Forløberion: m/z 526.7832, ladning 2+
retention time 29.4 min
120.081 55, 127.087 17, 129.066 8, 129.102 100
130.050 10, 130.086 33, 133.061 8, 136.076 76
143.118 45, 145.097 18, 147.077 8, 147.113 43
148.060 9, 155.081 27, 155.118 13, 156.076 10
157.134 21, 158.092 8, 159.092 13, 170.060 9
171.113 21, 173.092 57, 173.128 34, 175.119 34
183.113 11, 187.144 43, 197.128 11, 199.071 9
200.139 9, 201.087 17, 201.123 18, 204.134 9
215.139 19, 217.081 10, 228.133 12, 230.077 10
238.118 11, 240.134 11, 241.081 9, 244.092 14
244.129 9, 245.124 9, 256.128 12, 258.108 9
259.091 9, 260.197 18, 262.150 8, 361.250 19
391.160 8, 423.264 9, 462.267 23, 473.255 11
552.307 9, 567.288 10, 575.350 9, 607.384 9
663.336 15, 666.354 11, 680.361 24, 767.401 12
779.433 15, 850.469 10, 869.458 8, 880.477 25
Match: ATTVQEYLK [very strong]
Formula: C47H77N11O16
Mass error: -3.0 ppm
Intensity explained: 40%
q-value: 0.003
Taxon: Mus musculus
Precursor neutral mass: 1051.552 Da
Specificity: one end was not made by the enzyme
Peak annotations:
ion	m/z
y1	147.113
y2	260.197
y3	423.264
y4	552.307
y5	680.361
y6	779.433
y7	880.477
b2	173.092
y1-H2O	129.102
y1-NH3	130.086
y5-NH3	663.336
b2-H2O	155.081
b3-H2O	256.128
a2	145.097
imm. Y	136.076

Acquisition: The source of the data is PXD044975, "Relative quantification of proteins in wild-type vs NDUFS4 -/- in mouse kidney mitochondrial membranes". The sample was obtained from Mus musculus. Kidney mitochondrial membranes (20 µg) digested with trypsin in 0.5% deoxycholate for 48 h; deoxycholate removed by ethyl acetate extraction; nano C18 reverse-phase LC, 84 min gradient; Q Exactive Plus, HCD top-10 DDA, label-free. Protein cleavage by trypsin. Fragmentation was done with HCD.